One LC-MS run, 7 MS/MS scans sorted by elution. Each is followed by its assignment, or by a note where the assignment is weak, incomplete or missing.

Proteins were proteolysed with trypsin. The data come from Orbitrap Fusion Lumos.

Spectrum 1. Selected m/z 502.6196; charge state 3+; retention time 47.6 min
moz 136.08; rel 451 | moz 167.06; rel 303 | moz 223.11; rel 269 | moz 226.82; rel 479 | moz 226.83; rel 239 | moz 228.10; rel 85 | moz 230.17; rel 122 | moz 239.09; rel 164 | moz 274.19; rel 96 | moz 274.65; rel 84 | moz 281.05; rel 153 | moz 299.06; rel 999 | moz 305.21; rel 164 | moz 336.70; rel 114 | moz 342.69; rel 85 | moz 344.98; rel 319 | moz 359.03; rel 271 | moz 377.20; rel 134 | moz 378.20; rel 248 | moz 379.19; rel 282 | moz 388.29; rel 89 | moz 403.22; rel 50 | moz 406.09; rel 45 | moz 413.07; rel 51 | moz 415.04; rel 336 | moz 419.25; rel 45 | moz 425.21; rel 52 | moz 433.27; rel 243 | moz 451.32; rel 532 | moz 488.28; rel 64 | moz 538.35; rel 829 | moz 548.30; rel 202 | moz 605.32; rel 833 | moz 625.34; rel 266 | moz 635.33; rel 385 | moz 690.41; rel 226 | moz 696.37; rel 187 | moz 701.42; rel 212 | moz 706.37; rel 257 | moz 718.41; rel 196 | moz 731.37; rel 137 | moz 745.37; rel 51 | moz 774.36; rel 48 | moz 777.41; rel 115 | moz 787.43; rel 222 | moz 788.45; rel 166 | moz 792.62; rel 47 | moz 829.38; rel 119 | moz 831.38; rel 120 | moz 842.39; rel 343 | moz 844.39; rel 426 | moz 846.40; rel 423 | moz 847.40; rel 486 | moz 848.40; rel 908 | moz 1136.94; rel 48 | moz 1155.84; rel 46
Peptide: (tmtpro)-QN(deam)GISYSK(tmtpro) (confidence 0.99)
Explained peaks:
451.32: y1
538.35: y2
701.42: y3
788.45: y4
433.27: b1
548.30: b2
605.32: b3
718.41: b4
787.43: b5-H2O
690.41: a4
136.08: Imm-Y
305.21: whole tag

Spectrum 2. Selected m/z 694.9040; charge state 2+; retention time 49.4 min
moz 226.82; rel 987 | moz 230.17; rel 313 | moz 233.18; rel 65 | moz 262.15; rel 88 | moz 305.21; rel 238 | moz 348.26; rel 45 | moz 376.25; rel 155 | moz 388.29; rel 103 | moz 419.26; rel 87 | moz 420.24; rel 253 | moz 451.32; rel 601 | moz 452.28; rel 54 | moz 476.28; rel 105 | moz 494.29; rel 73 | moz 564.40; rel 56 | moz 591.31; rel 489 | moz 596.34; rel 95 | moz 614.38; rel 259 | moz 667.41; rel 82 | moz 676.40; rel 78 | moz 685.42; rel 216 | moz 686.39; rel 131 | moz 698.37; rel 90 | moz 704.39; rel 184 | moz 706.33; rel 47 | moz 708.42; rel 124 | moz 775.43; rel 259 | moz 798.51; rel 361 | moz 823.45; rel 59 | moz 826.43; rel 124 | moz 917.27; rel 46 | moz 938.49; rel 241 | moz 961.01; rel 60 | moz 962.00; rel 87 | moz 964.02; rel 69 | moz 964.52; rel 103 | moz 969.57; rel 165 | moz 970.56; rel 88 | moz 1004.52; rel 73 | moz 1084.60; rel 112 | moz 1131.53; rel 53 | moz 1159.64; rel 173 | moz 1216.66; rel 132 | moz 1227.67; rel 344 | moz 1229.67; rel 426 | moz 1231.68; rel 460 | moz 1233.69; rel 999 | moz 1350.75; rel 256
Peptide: (tmtpro)-NGN(deam)LAYK(tmtpro) (confidence 0.70); or (tmtpro)-N(deam)GNLAYK(tmtpro) (confidence 0.30)
Explained peaks (top candidate):
451.32: y1
614.38: y2
685.42: y3
798.51: y4
970.56: y6
419.26: b1
476.28: b2
591.31: b3
704.39: b4
775.43: b5
938.49: b6
667.41: y3-H2O
676.40: a4
686.39: prec-NH3++
305.21: whole tag

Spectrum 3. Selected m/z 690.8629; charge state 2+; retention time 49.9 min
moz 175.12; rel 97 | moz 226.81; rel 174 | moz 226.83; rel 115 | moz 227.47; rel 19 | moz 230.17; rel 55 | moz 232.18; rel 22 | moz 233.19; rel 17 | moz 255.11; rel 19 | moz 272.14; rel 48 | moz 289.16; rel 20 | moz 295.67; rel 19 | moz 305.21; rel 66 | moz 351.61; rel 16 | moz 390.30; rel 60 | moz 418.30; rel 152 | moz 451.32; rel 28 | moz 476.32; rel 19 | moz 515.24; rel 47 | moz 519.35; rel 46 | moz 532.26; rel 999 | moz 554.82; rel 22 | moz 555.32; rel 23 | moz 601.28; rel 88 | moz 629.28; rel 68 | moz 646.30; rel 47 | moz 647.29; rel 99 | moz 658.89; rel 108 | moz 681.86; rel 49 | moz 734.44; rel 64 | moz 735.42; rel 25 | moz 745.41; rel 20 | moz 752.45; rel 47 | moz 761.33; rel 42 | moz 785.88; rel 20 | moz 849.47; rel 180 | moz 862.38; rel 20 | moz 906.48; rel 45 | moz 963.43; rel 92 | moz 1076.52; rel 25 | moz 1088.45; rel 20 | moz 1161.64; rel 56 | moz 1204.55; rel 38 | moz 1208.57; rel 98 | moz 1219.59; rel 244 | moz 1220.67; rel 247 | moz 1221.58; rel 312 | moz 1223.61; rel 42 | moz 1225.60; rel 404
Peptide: (tmtpro)-ITTNN(deam)GWNR (confidence 0.98)
Explained peaks:
175.12: y1
289.16: y2
532.26: y4
647.29: y5
761.33: y6
862.38: y7
963.43: y8
418.30: b1
519.35: b2
734.44: b4
849.47: b5
906.48: b6
272.14: y2-NH3
515.24: y4-NH3
390.30: a1
681.86: prec-H2O++
305.21: whole tag

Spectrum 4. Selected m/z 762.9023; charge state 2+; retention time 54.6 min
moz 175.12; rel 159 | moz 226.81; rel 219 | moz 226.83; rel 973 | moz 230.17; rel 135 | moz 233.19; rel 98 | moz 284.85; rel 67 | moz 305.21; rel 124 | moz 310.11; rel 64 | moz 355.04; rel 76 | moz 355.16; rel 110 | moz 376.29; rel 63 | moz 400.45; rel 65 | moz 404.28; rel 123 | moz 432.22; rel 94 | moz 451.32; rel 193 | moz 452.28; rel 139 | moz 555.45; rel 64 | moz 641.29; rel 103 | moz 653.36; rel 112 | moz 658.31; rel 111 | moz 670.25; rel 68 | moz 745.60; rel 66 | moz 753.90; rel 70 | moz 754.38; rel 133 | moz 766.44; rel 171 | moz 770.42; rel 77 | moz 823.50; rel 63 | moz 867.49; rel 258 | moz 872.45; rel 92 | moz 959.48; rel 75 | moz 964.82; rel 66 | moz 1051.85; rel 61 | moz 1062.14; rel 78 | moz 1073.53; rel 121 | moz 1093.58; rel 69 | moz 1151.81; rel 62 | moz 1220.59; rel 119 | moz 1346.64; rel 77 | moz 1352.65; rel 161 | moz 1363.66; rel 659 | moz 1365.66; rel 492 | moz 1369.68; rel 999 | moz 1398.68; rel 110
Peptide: (tmtpro)-FNSLTPEQQ(deam)R (confidence 0.65); or (tmtpro)-FNSLTPEQ(deam)QR (confidence 0.35)
Explained peaks (top candidate):
175.12: y1
432.22: y3
658.31: y5
872.45: y7
959.48: y8
1073.53: y9
452.28: b1
653.36: b3
766.44: b4
867.49: b5
1093.58: b7
641.29: y5-NH3
753.90: prec-H2O++
754.38: prec-NH3++
355.16: internal PEQ
305.21: whole tag

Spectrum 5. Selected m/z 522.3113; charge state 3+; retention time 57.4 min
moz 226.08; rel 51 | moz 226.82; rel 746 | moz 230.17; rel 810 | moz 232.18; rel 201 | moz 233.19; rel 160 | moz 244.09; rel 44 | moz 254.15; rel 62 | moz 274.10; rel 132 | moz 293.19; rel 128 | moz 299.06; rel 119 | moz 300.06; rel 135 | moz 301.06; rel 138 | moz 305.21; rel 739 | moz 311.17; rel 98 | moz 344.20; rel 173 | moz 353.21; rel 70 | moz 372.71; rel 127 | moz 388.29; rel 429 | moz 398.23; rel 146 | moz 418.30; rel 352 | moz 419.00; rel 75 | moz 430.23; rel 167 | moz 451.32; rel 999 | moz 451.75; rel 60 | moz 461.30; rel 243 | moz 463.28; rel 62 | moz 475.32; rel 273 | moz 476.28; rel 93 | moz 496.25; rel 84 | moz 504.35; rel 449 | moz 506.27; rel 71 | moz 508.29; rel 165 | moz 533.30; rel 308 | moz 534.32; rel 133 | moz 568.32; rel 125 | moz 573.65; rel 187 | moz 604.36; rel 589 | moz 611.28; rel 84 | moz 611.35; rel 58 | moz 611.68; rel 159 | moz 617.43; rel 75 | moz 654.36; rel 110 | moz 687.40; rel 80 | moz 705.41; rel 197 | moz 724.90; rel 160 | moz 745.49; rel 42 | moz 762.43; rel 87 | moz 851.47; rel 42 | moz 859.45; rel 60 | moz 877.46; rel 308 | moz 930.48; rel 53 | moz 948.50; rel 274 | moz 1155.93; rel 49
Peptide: not identified

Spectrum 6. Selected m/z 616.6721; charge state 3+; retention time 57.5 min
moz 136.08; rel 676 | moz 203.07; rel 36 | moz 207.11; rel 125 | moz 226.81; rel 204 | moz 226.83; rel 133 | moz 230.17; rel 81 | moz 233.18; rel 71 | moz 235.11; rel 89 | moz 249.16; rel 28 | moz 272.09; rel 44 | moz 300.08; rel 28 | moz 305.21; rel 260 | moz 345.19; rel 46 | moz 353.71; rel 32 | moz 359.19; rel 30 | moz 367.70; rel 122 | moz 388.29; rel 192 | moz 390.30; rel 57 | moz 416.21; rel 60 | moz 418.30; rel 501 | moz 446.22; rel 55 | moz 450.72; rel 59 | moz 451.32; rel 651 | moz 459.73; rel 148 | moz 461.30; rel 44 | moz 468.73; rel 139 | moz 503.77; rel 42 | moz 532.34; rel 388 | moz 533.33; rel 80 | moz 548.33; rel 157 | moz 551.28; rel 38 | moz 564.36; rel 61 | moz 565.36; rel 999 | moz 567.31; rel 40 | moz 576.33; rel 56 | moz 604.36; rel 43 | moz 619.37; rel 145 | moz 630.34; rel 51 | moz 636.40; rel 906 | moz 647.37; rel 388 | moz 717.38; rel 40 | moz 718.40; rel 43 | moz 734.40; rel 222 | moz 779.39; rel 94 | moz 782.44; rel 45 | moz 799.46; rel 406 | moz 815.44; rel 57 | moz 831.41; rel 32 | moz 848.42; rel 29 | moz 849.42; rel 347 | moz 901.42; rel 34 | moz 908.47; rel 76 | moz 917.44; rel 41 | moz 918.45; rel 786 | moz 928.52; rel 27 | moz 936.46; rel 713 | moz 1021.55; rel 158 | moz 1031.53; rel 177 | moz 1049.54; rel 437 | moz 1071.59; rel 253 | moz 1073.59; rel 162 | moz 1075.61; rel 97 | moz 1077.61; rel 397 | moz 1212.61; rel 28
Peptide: (tmtpro)-INN(deam)SDSLYANK(tmtpro) (confidence 0.80); or (tmtpro)-IN(deam)NSDSLYANK(tmtpro) (confidence 0.15)
Explained peaks (top candidate):
451.32: y1
565.36: y2
636.40: y3
799.46: y4
418.30: b1
532.34: b2
647.37: b3
734.40: b4
849.42: b5
936.46: b6
1049.54: b7
1212.61: b8
548.33: y2-NH3
782.44: y4-NH3
630.34: b3-NH3
717.38: b4-NH3
918.45: b6-H2O
1031.53: b7-H2O
390.30: a1
619.37: a3
908.47: a6
1021.55: a7
203.07: internal N(deam)S
207.11: internal YA-CO
235.11: internal YA
136.08: Imm-Y
305.21: whole tag

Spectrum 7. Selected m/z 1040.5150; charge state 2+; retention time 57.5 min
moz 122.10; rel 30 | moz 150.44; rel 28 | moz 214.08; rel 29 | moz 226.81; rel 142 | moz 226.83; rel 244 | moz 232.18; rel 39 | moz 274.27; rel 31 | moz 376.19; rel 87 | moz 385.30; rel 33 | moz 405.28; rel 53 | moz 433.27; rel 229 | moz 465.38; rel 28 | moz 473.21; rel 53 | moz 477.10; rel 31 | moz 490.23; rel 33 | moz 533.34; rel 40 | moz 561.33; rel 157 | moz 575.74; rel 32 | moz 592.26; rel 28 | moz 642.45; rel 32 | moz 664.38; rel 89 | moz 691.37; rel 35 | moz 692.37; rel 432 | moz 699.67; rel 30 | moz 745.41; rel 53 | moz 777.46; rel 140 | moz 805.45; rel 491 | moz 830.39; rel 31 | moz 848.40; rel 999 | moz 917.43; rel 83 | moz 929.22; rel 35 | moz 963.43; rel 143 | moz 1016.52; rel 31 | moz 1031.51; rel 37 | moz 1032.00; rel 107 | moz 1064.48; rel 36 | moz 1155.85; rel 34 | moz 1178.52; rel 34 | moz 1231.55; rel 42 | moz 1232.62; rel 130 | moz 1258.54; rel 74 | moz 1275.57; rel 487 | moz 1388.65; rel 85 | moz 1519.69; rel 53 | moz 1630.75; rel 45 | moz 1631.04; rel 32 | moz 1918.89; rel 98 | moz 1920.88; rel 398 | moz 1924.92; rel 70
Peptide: (tmtpro)-QQMLPNTN(deam)GGMLNSNR (confidence 0.99)
Explained peaks:
376.19: y3
490.23: y4
848.40: y8
963.43: y9
1064.48: y10
1178.52: y11
1275.57: y12
1388.65: y13
1519.69: y14
433.27: b1
561.33: b2
692.37: b3
805.45: b4
1232.62: b8
473.21: y4-NH3
830.39: y8-H2O
1258.54: y12-NH3
405.28: a1
533.34: a2
664.38: a3
777.46: a4
1031.51: prec-H2O++
1032.00: prec-NH3++